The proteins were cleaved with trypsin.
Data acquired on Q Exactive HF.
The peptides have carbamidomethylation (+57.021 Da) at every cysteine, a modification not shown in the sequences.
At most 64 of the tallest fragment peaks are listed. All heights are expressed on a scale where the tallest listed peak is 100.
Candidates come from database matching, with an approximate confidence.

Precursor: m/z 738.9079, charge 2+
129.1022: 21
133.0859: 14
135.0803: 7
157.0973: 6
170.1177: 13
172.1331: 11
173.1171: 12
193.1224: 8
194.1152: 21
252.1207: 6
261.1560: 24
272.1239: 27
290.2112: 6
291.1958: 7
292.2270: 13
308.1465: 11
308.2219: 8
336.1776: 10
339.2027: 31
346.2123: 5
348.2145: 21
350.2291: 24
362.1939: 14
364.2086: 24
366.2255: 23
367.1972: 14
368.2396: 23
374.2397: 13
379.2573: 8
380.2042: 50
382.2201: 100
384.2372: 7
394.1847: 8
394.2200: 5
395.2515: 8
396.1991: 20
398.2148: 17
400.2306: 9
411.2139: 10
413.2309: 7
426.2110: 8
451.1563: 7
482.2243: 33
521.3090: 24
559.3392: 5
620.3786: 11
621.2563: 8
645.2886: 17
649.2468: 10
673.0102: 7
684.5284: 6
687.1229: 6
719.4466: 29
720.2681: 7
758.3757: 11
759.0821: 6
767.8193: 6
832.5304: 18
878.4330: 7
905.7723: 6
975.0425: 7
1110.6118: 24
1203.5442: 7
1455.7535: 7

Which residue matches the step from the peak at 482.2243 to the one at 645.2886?
The gap is 163.0643, which matches tyrosine (Y), residue mass 163.0633.

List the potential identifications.
(-17.03)-QVGVDYIVVFLNK
Reliability: 0.99

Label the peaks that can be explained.
b5 at 482.2243, a4 at 339.2027, y6 at 719.4466, int GVD at 272.1239, y2 at 261.1560, y9 at 1110.6118, y4 at 521.3090, y1-H2O at 129.1022, y7 at 832.5304, b6 at 645.2886, b4 at 367.1972, y3 at 374.2397, b7 at 758.3757, y5 at 620.3786, int VVF at 346.2123